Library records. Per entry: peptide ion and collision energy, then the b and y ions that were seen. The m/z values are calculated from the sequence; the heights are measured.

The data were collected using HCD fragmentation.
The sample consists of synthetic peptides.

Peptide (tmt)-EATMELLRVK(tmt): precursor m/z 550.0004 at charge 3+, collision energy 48
376.276 | 100 y_1; 531.298 | 99 b_3; 791.381 | 86 b_5
475.344 | 69 y_2; 662.338 | 60 b_4; 359.213 | 48 b_1
430.250 | 45 b_2; 429.310 | 20 y_5++; 904.465 | 20 b_6
645.394 | 10 y_9++; 1017.549 | 7 b_7; 372.768 | 5 y_4++
587.329 | 5 b_8++; 609.876 | 5 y_8++; 631.445 | 5 y_3
559.352 | 3 y_7++; 636.863 | 3 b_9++; 986.656 | 3 y_6
316.226 | 2 y_3++

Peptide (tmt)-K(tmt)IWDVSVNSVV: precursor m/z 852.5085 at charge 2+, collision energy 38
594.363 | 100 b_6++; 700.919 | 68 b_8++; 550.847 | 39 b_5++
643.897 | 38 b_7++; 744.435 | 31 b_9++; 1001.618 | 24 b_4
1187.719 | 15 b_6; 587.428 | 13 b_1; 1100.687 | 11 b_5
700.512 | 6 b_2; 217.155 | 5 y_2; 886.591 | 5 b_3
1286.787 | 5 b_7; 1400.830 | 3 b_8

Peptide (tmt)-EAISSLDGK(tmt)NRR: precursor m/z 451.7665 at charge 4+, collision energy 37
430.250 | 100 b_2; 287.186 | 67 y_5+++; 175.119 | 42 y_1
359.213 | 37 b_1; 543.334 | 37 b_3; 631.362 | 24 y_9++
544.330 | 21 y_7++; 630.366 | 18 b_4; 945.509 | 17 b_7
717.398 | 14 b_5; 587.846 | 12 y_8++; 487.788 | 10 y_6++
331.220 | 7 y_2; 421.244 | 7 y_9+++; 723.423 | 7 y_11++
687.904 | 5 y_10++; 392.233 | 3 y_8+++; 482.618 | 3 y_11+++
325.528 | 2 y_6+++

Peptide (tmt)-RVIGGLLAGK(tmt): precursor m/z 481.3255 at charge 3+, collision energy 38
504.334 | 100 y_3; 433.297 | 74 y_2; 413.279 | 33 b_6++
505.340 | 32 b_8++; 469.821 | 31 b_7++; 825.551 | 23 b_6
617.418 | 21 y_4; 356.737 | 20 b_5++; 712.467 | 15 b_5
376.276 | 13 y_1; 193.639 | 5 b_1++; 938.635 | 5 b_7
386.271 | 4 b_1; 328.226 | 2 b_4++; 533.850 | 2 b_9++
844.545 | 2 y_7; 1009.672 | 2 b_8; 1066.693 | 2 b_9
243.174 | 1 b_2++; 252.671 | 1 y_3++; 299.716 | 1 b_3++
598.424 | 1 b_3; 655.445 | 1 b_4; 730.502 | 1 y_5

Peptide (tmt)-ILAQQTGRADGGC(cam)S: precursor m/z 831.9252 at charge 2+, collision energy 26
642.367 | 100 b_10++; 343.254 | 21 b_1; 779.404 | 16 b_13++
456.338 | 12 b_2; 1320.596 | 9 y_13; 527.375 | 7 b_3
549.335 | 7 b_8++; 584.854 | 5 b_9++; 880.358 | 5 y_9
1207.512 | 5 y_12; 655.434 | 4 b_4; 783.493 | 4 b_5
266.081 | 3 y_2; 566.188 | 3 y_6; 699.389 | 3 b_12++
1136.475 | 3 y_11

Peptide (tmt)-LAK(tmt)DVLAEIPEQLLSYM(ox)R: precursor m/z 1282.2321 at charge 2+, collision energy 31
886.576 | 100 b_4; 1411.892 | 71 b_9; 1298.808 | 66 b_8
1152.572 | 46 y_9; 1098.729 | 38 b_6; 985.645 | 30 b_5
1265.656 | 26 y_10; 1169.766 | 25 b_7; 771.549 | 22 b_3
175.119 | 18 y_1; 343.254 | 18 b_1; 926.476 | 13 y_7
1111.109 | 13 y_17++; 414.291 | 10 b_2; 1394.698 | 10 y_11
1465.736 | 10 y_12; 883.527 | 9 b_12++; 940.069 | 9 b_13++
1677.888 | 9 y_14; 706.450 | 8 b_9++; 1075.590 | 8 y_16++
1578.820 | 8 y_13; 572.250 | 7 y_4; 996.611 | 7 b_14++
1637.988 | 7 b_11; 1195.176 | 6 b_17++; 798.418 | 4 y_6

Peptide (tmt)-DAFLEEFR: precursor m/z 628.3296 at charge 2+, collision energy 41
563.303 | 100 b_3; 322.187 | 97 y_2; 175.119 | 77 y_1
911.462 | 60 y_7; 676.387 | 55 b_4; 805.429 | 55 b_5
416.234 | 51 b_2; 345.197 | 49 b_1; 451.230 | 24 y_3
934.472 | 22 b_6; 693.357 | 9 y_5; 840.425 | 8 y_6
580.273 | 6 y_4

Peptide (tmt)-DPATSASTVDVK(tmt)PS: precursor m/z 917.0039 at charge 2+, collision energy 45
345.197 | 100 b_1; 513.287 | 16 b_3; 442.250 | 13 b_2
614.335 | 9 b_4; 701.367 | 9 b_5; 772.404 | 8 b_6
1174.579 | 8 b_10; 560.361 | 7 y_3; 659.429 | 6 y_4
203.103 | 5 y_2; 859.436 | 4 b_7; 960.484 | 4 b_8
774.456 | 2 y_5

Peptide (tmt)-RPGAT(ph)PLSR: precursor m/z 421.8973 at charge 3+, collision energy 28
472.288 | 100 y_4; 396.702 | 24 b_5++; 175.119 | 11 y_1
306.195 | 7 b_4++; 375.235 | 7 y_3; 193.639 | 3 b_1++
262.151 | 3 y_2; 386.271 | 3 b_1; 501.770 | 3 b_7++
270.676 | 2 b_3++; 236.648 | 1 y_4++; 439.710 | 1 y_8++

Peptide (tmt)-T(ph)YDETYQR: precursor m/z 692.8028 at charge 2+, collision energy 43
175.119 | 100 y_1; 696.331 | 70 y_5; 567.289 | 42 y_4
811.358 | 21 y_6; 974.421 | 20 y_7; 466.241 | 17 y_3
303.178 | 12 y_2; 689.274 | 11 b_3; 411.184 | 9 b_1
818.317 | 8 b_4

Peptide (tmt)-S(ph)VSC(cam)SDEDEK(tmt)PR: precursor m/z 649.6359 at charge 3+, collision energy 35
501.775 | 100 y_6++; 379.740 | 95 y_4++; 175.119 | 28 y_1
315.218 | 27 y_3++; 272.172 | 24 y_2; 437.253 | 24 y_5++
775.870 | 23 y_11++; 397.169 | 19 b_1; 726.335 | 18 y_10++
945.359 | 8 b_6; 682.819 | 7 y_9++; 602.804 | 5 y_8++
1189.428 | 5 b_8; 758.472 | 4 y_4; 886.894 | 4 b_11++
559.288 | 3 y_7++; 629.430 | 3 y_3; 1204.601 | 3 y_8

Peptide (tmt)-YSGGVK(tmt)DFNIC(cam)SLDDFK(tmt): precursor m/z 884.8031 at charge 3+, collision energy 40
523.344 | 100 y_2; 583.335 | 83 b_7++; 713.890 | 74 b_9++
376.276 | 48 y_1; 638.371 | 44 y_3; 393.234 | 31 b_1
753.398 | 26 y_4; 1113.545 | 26 y_7; 953.514 | 22 y_6
594.308 | 21 b_4; 693.377 | 19 b_5; 656.869 | 15 b_8++
770.432 | 15 b_10++; 866.482 | 15 y_5; 1165.662 | 15 b_7
480.266 | 14 b_2; 1226.629 | 12 y_8; 525.821 | 10 b_6++
850.448 | 10 b_11++; 1065.532 | 10 b_15++; 537.287 | 8 b_3
1426.773 | 8 b_9; 1008.019 | 7 b_14++; 1487.740 | 7 y_10
1340.672 | 6 y_9; 893.964 | 5 b_12++; 1130.588 | 5 y_16++
1602.767 | 4 y_11; 980.516 | 3 y_12++; 1050.635 | 3 b_6
1087.072 | 3 y_15++; 950.506 | 2 b_13++; 1312.730 | 2 b_8
1539.857 | 2 b_10

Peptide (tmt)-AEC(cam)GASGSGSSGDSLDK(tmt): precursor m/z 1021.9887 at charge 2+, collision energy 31
376.276 | 100 y_1; 691.419 | 74 y_4; 1352.559 | 66 b_13
1667.702 | 62 b_16; 430.250 | 22 b_2; 718.339 | 20 b_5
805.371 | 15 b_6; 590.281 | 14 b_3; 1238.606 | 14 y_11
1453.697 | 14 y_14; 301.207 | 13 b_1; 491.303 | 13 y_2
1325.638 | 13 y_12; 862.393 | 12 b_7; 1613.727 | 12 y_15
863.467 | 11 y_6; 1006.446 | 10 b_9; 1094.553 | 6 y_9
647.302 | 5 b_4; 1181.585 | 5 y_10; 1742.770 | 5 y_16
949.425 | 4 b_8; 950.499 | 4 y_7; 1093.478 | 4 b_10

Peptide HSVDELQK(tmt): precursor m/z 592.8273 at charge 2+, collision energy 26
225.098 | 100 b_2; 1047.588 | 78 y_7; 861.488 | 66 y_5
960.556 | 65 y_6; 376.276 | 56 y_1; 617.418 | 52 y_3
504.334 | 48 y_2; 439.194 | 47 b_4; 746.461 | 44 y_4
681.320 | 33 b_6; 324.167 | 24 b_3